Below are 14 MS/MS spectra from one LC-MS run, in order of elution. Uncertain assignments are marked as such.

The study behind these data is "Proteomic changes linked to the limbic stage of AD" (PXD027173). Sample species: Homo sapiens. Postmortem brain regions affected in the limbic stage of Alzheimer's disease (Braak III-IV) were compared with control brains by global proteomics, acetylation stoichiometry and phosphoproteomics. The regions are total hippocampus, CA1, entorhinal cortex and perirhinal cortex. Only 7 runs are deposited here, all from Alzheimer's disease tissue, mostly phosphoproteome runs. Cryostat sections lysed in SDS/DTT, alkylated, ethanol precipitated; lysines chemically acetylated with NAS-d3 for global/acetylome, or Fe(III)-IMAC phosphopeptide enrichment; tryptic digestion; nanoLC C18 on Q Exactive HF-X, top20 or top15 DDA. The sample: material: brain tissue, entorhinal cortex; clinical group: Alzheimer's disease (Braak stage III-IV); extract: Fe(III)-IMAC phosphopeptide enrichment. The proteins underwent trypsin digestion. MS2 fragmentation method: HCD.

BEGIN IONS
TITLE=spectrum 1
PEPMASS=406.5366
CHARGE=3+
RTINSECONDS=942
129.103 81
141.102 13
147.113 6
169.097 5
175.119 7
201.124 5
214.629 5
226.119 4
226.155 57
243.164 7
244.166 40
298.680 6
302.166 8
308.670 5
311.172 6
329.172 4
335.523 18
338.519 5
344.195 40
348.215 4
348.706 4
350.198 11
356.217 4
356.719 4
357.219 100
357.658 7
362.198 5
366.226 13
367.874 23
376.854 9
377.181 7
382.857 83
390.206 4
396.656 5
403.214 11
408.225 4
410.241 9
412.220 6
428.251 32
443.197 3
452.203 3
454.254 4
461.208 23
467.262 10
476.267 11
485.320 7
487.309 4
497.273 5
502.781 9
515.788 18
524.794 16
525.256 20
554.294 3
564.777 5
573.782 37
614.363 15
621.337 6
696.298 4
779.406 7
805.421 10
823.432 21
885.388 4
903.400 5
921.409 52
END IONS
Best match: APKPQTS(ph)PSPK
ID confidence: medium
Could also be: APKPQT(ph)SPSPK [very low]
Positional isomers that this scan does not fully resolve.
Protein: Adenylyl cyclase-associated protein 1 (CAP1, Q01518)
Matched peaks under the best match:
mz,ion
382.857,y10+++
129.103,y1-H2O
226.155,y2-H2O
921.409,y8
244.166,y2
573.782,y10++
428.251,y4
461.208,y8++
823.432,y8-H3PO4
525.256,y9++
524.794,y10-H3PO4++
141.102,a2
476.267,y9-H3PO4++
410.241,y4-H2O
412.220,y8-H3PO4++
147.113,y1
169.097,b2
903.400,y8-H2O
497.273,y5-H3PO4
214.629,y4++
564.777,y10-H2O++
696.298,y6
452.203,y8-H2O++

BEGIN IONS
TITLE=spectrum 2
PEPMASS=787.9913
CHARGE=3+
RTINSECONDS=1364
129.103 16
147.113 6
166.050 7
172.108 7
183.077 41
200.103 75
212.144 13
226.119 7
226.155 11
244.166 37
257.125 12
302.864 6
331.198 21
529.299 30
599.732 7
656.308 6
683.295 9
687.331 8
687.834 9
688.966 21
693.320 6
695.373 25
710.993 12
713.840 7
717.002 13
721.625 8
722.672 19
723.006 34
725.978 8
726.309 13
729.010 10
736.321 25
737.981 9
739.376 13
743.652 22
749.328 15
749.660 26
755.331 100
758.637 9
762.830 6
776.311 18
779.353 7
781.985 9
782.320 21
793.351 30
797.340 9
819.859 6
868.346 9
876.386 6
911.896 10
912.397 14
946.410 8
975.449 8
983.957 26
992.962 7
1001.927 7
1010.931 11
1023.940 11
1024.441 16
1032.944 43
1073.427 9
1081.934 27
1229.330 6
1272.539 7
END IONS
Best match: AQGGQTQS(ph)PTKSHT(ph)PS(ph)PTSPK
ID confidence: medium
Could also be: AQGGQTQS(ph)PTKS(ph)HTPS(ph)PTSPK [very low]
Positional isomers that this scan does not fully resolve.
Protein: Adenylyl cyclase-associated protein 2 (CAP2, P40123)
Matched peaks under the best match:
mz,ion
755.331,precursor-H3PO4+++
200.103,b2
1032.944,y19-H3PO4++
183.077,b2-NH3
244.166,y2
529.299,y5
793.351,y7
1081.934,y19++
695.373,y7-H3PO4
736.321,b14-H3PO4++
782.320,precursor-NH3+++
331.198,y3
129.103,y1-H2O
912.397,y16-H3PO4++ 13C
257.125,b3
226.155,y2-H2O
911.896,y16-H3PO4++
1073.427,y19-NH3++
797.340,y14-H3PO4++
868.346,b16-H3PO4++
781.985,precursor-H2O+++
721.625,y19+++
713.840,y13-H3PO4++
172.108,a2
599.732,y10++
762.830,y13++
876.386,y8-H3PO4
147.113,y1

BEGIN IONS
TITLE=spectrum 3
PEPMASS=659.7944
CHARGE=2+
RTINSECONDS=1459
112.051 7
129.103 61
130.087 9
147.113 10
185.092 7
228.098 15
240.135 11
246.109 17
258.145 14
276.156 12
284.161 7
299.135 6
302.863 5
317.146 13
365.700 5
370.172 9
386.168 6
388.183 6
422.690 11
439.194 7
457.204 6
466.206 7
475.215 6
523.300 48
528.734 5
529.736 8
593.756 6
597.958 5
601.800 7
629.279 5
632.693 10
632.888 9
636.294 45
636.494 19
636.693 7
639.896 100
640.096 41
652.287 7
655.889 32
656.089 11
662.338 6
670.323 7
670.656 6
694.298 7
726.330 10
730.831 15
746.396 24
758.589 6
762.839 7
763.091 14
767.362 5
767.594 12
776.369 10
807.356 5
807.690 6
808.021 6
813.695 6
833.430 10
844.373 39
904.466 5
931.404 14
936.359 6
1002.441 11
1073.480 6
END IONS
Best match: SSAAASPGS(ph)PPPGR
ID confidence: fairly high
Could also be: none
Modified residues: phosphorylation on S9 | Molecular formula: C51H84N17O22P | Error: +2.1 ppm | Protein: Serine/threonine-protein kinase 32C (STK32C, Q86UX6) | Cleavage: one end was not made by the enzyme
Matched peaks:
mz,ion
523.300,y5
844.373,y8
746.396,y8-H3PO4
246.109,b3
228.098,b3-H2O
931.404,y9
317.146,b4
422.690,y8++
1002.441,y10
833.430,y9-H3PO4
370.172,b5-H2O
466.206,y9++
299.135,b4-H2O
457.204,b6-H2O
1073.480,y11
388.183,b5
475.215,b6
528.734,y11-NH3++
904.466,y10-H3PO4

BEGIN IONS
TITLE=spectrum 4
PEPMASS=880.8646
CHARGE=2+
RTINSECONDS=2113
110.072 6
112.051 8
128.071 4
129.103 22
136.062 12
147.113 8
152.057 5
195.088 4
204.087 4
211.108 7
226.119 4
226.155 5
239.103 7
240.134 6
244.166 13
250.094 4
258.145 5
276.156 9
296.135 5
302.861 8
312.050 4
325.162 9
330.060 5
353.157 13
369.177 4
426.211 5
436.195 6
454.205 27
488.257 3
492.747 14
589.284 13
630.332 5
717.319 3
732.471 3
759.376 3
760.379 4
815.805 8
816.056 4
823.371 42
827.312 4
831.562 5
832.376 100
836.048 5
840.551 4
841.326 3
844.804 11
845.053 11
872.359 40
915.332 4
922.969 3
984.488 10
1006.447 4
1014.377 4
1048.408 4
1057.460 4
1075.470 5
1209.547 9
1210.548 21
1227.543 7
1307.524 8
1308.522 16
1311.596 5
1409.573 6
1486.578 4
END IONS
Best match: SAGHTPYYQS(ph)PTDEK
ID confidence: medium
Could also be: none
Matched peaks:
mz,ion
872.359,precursor-NH3++
454.205,b5
129.103,y1-H2O
589.284,y5
353.157,b4
276.156,y2
1209.547,y10-H3PO4
325.162,a4
147.113,y1
1307.524,y10
436.195,b5-H2O
110.072,imm(H)
258.145,y2-H2O
296.135,int(GHT)
426.211,a5

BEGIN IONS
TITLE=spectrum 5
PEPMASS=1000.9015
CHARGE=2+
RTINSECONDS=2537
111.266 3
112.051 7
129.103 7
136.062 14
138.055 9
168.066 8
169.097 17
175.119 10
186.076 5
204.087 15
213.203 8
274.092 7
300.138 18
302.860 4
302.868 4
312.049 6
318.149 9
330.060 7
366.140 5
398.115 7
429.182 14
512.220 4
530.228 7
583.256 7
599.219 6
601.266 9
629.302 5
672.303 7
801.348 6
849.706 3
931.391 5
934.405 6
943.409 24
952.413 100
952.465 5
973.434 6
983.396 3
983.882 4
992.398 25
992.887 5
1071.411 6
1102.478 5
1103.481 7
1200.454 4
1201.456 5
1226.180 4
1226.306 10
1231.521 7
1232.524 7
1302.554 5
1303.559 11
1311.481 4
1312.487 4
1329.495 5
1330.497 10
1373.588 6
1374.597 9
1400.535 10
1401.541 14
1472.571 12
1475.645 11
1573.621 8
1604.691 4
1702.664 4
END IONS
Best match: PAMETAAEENTEQS(ph)QER
ID confidence: high
Could also be: none
Modified residues: phosphorylation on S14 | Molecular formula: C75H122N23O37PS | Error: +2.7 ppm | Protein: Neuronal membrane glycoprotein M6-b (GPM6B, Q13491)
Matched peaks:
mz,ion
300.138,b3
169.097,b2
1401.541,y11 13C
429.182,b4
175.119,y1
1400.535,y11
601.266,b6
1374.597,y12-H3PO4 13C
530.228,b5
672.303,b7
1232.524,y10-H3PO4 13C
1231.521,y10-H3PO4
583.256,b6-H2O
973.434,y8-H3PO4
599.219,y4
1071.411,y8
1373.588,y12-H3PO4
801.348,b8
1302.554,y11-H3PO4
1329.495,y10
1102.478,y9-H3PO4
1201.456,y9 13C
629.302,y5-H3PO4
1312.487,y10-H2O 13C
1311.481,y10-H2O
1200.454,y9
512.220,b5-H2O

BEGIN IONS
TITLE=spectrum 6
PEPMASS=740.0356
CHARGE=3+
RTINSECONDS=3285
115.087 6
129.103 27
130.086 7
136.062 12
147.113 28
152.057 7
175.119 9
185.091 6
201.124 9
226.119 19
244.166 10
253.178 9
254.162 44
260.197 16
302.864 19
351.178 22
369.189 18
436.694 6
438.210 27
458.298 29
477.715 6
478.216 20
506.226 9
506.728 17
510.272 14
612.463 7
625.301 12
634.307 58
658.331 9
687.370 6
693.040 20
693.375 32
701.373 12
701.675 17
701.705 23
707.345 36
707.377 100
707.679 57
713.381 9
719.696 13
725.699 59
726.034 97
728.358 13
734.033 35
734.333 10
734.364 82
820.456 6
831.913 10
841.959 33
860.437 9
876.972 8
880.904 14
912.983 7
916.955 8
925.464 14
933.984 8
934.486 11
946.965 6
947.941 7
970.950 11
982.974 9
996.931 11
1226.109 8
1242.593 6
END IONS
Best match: RPDS(ph)PTRPTLRGSEEPTLK selected as M+1
ID confidence: medium
Could also be: none
Matched peaks:
mz,ion
734.364,precursor-NH3+++ 13C
254.162,b2
734.033,precursor-NH3+++
458.298,y4
147.113,y1
129.103,y1-H2O
438.210,b4-H3PO4
351.178,b3-H2O
369.189,b3
260.197,y2
970.950,b17-NH3++
860.437,y8
130.086,y1-NH3
436.694,b7-H2O++

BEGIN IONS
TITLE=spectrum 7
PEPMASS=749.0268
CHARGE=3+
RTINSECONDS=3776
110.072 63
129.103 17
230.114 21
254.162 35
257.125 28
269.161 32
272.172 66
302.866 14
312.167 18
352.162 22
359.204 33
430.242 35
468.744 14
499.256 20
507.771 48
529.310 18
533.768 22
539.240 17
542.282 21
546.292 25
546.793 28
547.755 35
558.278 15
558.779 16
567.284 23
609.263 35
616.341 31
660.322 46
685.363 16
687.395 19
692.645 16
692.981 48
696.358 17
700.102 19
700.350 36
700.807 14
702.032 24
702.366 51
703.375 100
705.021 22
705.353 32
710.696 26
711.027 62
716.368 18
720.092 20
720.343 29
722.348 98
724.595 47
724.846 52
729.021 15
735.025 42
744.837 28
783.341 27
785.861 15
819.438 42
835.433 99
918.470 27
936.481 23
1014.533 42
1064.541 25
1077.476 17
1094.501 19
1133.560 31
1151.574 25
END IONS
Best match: VDHGAEIITQSPGRS(ph)SVASPR selected as M+1
ID confidence: low
Could also be: VDHGAEIITQS(ph)PGRSSVASPR selected as M+1 [very low]; VDHGAEIITQSPGRSS(ph)VASPR selected as M+1 [very low]; VDHGAEIITQ(deam)SPGRS(ph)SVASPR [very low]
Protein: Microtubule-associated protein 2 (MAP2, P11137)
Matched peaks under the best match:
mz,ion
835.433,b8
722.348,b7
272.172,y2
110.072,imm(H)
254.162,y2-H2O
609.263,b6
430.242,y4
359.204,y3
1133.560,b11-H2O
616.341,y6
783.341,y7
1151.574,b11
1064.541,b10
936.481,b9
567.284,b11-H2O++
352.162,b3
529.310,y5
685.363,y7-H3PO4
468.744,b9++

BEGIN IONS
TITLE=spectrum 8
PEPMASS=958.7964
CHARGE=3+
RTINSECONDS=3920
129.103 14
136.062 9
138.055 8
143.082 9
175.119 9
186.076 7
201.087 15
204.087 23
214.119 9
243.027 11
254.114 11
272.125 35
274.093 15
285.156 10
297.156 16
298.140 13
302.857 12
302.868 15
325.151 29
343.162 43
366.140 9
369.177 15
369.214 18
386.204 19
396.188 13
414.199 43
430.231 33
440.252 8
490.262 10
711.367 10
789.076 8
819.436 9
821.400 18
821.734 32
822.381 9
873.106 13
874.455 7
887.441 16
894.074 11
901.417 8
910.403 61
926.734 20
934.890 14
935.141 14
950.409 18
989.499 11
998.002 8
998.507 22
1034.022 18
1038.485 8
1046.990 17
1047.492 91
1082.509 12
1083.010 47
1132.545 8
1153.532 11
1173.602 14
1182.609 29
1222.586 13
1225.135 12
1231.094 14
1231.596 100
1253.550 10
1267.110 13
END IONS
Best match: EAAAAPTVAPGPAQPGHVS(ph)PTPATTSPGEK
ID confidence: medium
Could also be: EAAAAPTVAPGPAQPGHVSPT(ph)PATTSPGEK [very low]
Positional isomers that this scan does not fully resolve.
Protein: Numb-like protein (NUMBL, Q9Y6R0)
Matched peaks under the best match:
mz,ion
343.162,b4
414.199,b5
272.125,b3
430.231,y4
325.151,b4-H2O
386.204,a5
369.214,int(APTV)
1046.990,y21++
887.441,y9
297.156,int(PAQ)
201.087,b2
1231.094,y25++
129.103,y1-H2O
396.188,b5-H2O
1222.586,y25-NH3++
1082.509,y22++
254.114,b3-H2O
285.156,int(AAAA)
711.367,b8
214.119,int(AAA)
1038.485,y21-NH3++
998.002,y21-H3PO4++

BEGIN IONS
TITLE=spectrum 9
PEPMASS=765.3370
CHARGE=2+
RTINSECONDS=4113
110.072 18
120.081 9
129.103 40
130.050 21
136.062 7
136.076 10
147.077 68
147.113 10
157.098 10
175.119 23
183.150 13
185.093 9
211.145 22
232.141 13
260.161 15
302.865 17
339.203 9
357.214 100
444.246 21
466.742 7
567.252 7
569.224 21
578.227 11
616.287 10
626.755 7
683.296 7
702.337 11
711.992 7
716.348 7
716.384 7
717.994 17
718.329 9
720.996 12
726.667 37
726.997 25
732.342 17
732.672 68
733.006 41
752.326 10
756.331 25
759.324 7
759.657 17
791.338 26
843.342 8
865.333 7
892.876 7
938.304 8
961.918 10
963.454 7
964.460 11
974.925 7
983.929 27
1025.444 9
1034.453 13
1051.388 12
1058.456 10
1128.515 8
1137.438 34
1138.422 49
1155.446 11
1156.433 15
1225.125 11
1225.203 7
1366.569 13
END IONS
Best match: QPS(ph)PSHDGSLSPLQ
ID confidence: low
Could also be: QPSPS(ph)HDGSLSPLQ [very low]; QPSPSHDGS(ph)LSPLQ [very low]
Positional isomers that this scan does not fully resolve.
Matched peaks under the best match:
mz,ion
357.214,y3
147.077,y1
756.331,precursor-H2O++
130.050,y1-NH3
444.246,y4
110.072,imm(H)
260.161,y2
1156.433,b11-NH3
1366.569,b13-NH3
1155.446,b11-H2O
578.227,b11-H2O++
616.287,b6-H3PO4
339.203,y3-H2O
683.296,b13-H2O++
716.348,precursor-H3PO4++
626.755,b12-H2O++

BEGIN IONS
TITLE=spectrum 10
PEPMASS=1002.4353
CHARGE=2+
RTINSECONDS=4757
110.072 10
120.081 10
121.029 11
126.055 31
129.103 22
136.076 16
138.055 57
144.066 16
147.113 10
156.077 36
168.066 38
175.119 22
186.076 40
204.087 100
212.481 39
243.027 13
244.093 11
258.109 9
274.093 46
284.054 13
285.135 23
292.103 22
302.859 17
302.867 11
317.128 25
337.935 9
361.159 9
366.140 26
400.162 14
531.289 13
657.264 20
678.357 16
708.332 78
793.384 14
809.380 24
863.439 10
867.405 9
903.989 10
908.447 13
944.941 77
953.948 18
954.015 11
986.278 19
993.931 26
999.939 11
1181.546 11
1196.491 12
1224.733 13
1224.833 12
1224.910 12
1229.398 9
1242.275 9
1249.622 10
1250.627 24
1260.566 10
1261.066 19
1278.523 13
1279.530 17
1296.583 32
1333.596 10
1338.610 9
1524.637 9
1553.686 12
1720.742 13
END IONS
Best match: FHDTSS(ph)PLMVTPPSAEAH
ID confidence: low
Could also be: FHDTS(ph)SPLMVTPPSAEAH [very low]; FHDT(ph)SSPLMVTPPSAEAH [very low]
Positional isomers that this scan does not fully resolve.
Protein: Epidermal growth factor receptor substrate 15-like 1 (EPS15L1, Q9UBC2)
Matched peaks under the best match:
mz,ion
708.332,y7
156.077,y1
809.380,y8
285.135,b2
657.264,b6-H3PO4
1279.530,b11-H2O 13C
400.162,b3
908.447,y9
1278.523,b11-H2O
1249.622,y12
120.081,imm(F)
110.072,imm(H)
867.405,b8-H3PO4

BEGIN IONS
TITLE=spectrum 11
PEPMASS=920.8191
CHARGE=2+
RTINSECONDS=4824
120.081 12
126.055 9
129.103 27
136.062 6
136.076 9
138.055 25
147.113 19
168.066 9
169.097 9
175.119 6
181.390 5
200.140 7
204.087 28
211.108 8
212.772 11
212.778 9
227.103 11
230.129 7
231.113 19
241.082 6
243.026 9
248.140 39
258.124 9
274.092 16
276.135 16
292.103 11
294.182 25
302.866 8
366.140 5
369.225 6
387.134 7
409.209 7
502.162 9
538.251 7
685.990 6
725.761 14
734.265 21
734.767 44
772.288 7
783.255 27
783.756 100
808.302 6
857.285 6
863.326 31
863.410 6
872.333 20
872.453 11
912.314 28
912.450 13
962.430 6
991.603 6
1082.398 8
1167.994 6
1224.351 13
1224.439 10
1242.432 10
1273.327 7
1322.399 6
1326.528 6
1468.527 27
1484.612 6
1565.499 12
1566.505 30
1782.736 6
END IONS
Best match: QFPEC(cam)DS(ph)DEDEDFK
ID confidence: fairly high
Could also be: none
Modified residues: carbamidomethylation on C5 and phosphorylation on S7 | Molecular formula: C73H102N17O35PS | Error: +2.9 ppm | Cleavage: one end was not made by the enzyme
Matched peaks:
mz,ion
248.140,a2
783.255,y12++
129.103,y1-H2O
294.182,y2
734.265,y12-H3PO4++
147.113,y1
276.135,b2
1565.499,y12
120.081,imm(F)
258.124,b2-H2O
502.162,int(PEC(cam)D)
409.209,y3
387.134,int(PEC(cam))
538.251,y4

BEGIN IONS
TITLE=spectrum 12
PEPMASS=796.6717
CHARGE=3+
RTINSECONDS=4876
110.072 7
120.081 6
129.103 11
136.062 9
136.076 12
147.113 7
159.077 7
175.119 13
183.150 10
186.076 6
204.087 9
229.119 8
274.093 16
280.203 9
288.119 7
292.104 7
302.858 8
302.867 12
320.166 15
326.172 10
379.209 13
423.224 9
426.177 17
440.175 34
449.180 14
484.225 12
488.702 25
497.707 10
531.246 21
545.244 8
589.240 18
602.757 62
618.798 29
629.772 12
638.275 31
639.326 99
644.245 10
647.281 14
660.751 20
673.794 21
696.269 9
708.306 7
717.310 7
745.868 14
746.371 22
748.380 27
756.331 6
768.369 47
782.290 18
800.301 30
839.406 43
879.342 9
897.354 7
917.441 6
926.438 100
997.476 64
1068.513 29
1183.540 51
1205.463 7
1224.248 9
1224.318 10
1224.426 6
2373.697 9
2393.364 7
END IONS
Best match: ATC(cam)HSSSS(ph)PPIDAASAEPYGFR
ID confidence: medium
Could also be: ATC(cam)HSSS(ph)SPPIDAASAEPYGFR [very low]
Positional isomers that this scan does not fully resolve.
Protein: Microtubule-associated protein 1B (MAP1B, P46821)
Matched peaks under the best match:
mz,ion
926.438,y8
639.326,y5
997.476,y9
1183.540,y11
768.369,y6
839.406,y7
800.301,b8-H3PO4
1068.513,y10
746.371,y14++ 13C
660.751,b12++
320.166,y5++
745.868,y14++
647.281,b13-H3PO4++
449.180,b9-H3PO4++
175.119,y1
379.209,y3
136.076,imm(Y)
644.245,b6
497.707,b10-H3PO4++
326.172,int(PID)
696.269,b13++
423.224,int(PPID)
229.119,int(ID)
159.077,int(AS)
897.354,b9-H3PO4
288.119,int(SAE)
1205.463,b11
110.072,imm(H)
120.081,imm(F)

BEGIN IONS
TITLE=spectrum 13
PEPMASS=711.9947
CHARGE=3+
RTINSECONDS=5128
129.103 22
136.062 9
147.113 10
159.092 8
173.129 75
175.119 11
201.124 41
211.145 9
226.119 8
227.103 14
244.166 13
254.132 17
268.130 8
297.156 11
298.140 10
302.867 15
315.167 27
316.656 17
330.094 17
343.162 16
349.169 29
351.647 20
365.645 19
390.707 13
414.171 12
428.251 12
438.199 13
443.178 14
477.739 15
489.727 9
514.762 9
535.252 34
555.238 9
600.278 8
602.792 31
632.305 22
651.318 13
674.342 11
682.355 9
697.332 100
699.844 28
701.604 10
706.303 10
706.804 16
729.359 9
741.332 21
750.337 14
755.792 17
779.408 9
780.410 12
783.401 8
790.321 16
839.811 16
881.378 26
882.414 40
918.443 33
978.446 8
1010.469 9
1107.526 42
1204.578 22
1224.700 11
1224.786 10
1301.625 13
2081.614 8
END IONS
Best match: TVPEAAS(ph)PPPPQGQPYFDR
ID confidence: high
Could also be: none
Modified residues: phosphorylation on S7 | Molecular formula: C93H137N24O32P | Error: +2.5 ppm | Protein: Beta-adducin (ADD2, P35612) | Cleavage: one end was not made by the enzyme
Matched peaks:
mz,ion
697.332,y5
173.129,a2
1107.526,y9
201.124,b2
882.414,y7
918.443,y17-H3PO4++
602.792,y10++
349.169,y5++
699.844,y12++
1204.578,y10
227.103,int(PE)
651.318,y11++
1301.625,y11
175.119,y1
298.140,int(PEA)
1010.469,y8
600.278,y4
226.119,int(PQ)

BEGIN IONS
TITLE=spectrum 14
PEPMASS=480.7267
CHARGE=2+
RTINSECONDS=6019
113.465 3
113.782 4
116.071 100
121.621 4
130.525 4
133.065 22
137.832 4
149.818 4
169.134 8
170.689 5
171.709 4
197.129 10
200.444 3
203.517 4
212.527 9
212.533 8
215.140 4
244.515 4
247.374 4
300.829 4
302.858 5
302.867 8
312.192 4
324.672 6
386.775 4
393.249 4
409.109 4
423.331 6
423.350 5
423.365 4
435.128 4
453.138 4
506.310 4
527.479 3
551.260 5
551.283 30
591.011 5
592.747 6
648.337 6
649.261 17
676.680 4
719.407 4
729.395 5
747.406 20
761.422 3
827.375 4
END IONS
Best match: S(ph)PTSPVPVP
ID confidence: low
Could also be: SPTS(ph)PVPVP [very low]; SPT(ph)SPVPVP [very low]
Positional isomers that this scan does not fully resolve.
Protein: Protein kinase C gamma type (PRKCG, P05129)
Matched peaks under the best match:
mz,ion
116.071,y1
551.283,b6-H3PO4
747.406,b8-H3PO4
649.261,b6
197.129,y2-H2O
648.337,b7-H3PO4
312.192,y3
215.140,y2
435.128,b4-H2O
453.138,b4
393.249,y4-H2O
827.375,b8-H2O